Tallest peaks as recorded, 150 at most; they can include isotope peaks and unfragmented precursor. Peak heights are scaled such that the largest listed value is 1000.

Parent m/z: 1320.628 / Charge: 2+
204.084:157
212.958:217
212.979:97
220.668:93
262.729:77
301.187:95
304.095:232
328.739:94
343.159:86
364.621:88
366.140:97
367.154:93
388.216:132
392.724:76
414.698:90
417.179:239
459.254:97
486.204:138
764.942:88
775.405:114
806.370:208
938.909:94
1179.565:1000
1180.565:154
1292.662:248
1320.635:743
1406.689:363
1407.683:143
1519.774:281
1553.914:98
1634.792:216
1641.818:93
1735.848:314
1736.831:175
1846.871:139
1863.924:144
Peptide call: C[Propionamide]ELSSSVQTDINLPYLTMDASGPK
P(correct): 99%
Not ruled out: none
PTMs: propionamide on C1
Chemical formula: C112H182N28O41S2
Theoretical neutral mass: 2639.2459 Da
Matched intensity: 62%
Backbone bonds with an ion: 13 of 23
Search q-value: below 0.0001
Peaks accounted for:
ion	m/z
y3	301.19
b2	304.10
internal DIN	343.16
y4	388.22
b3	417.18
y5	459.25
b4-H2O	486.20
y8	806.37
y11	1179.57
y11 iso1	1180.57
y12	1292.66
y13	1406.69
y13 iso1	1407.68
y14	1519.77
y15	1634.79
y16	1735.85
y17-NH3	1846.87
y17	1863.92

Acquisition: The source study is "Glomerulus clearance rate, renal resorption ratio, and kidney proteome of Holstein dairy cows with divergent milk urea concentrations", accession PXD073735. Species: Bos taurus. Sample conditions: strain: German Holstein; material: kidney cortex and medulla; medium: total mixed ration, 15% crude protein. For digestion, trypsin was used. Spectra from Q Exactive HF.